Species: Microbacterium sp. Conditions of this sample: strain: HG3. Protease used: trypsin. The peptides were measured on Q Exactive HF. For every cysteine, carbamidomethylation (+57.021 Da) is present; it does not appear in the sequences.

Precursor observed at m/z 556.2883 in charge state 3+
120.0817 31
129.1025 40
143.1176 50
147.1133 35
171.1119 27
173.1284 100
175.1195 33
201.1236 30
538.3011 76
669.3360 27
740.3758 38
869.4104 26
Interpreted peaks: y1 +R = 175.1195 | y4 +SLY = 538.3011 | y5 +M = 669.3360 | y6 +A = 740.3758 | y7 +E = 869.4104 | b2 +SL = 201.1236 | a2 = 173.1284 | int LG-CO = 143.1176 | int LG = 171.1119
Leading candidate: SLAQELGVEAMSLYR [highly likely, 90%]
Modifications: none | Calculated monoisotopic mass: 1665.8396 Da | Error: +2.1 ppm | Share of listed intensity explained: 79% | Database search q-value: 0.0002 | Measured neutral mass: 1665.843 Da | Residues the ladder does not order: S1-L2, A3-V8, S12-Y14